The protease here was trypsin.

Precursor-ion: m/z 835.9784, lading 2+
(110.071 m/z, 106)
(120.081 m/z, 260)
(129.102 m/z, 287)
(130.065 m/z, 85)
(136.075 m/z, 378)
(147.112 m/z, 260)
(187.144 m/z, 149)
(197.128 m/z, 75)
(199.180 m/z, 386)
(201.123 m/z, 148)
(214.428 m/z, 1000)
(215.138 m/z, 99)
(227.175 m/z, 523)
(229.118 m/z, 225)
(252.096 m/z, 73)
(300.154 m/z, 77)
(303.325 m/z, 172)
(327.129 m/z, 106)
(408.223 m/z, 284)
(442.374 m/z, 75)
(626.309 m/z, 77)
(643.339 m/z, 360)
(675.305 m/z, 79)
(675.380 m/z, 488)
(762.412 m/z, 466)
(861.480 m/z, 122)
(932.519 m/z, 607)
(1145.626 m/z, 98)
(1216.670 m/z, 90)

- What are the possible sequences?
  LLVEANVAVSPGIGFGK, 0.99

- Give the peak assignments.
  immonium F 120.081; y1-H2O 129.102; y1 147.112; a2 199.180; int(VE-CO) 201.123; b2 227.175; int(VE) 229.118; int(VEA) 300.154; y4 408.223; y7 675.380; y8 762.412; y9 861.480; y10 932.519; y12 1145.626; y13 1216.670

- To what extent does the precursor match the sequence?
  The calculated m/z comes out at 835.9774, for an error of +1.2 ppm.

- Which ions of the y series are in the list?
  y1, y4, y7, y8, y9, y10, y12 and y13.

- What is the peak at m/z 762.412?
  The peak at m/z 762.412 belongs to y8, i.e. the last 8 residues (SPGIGFGK), charge 1+.

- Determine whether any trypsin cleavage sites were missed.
  No.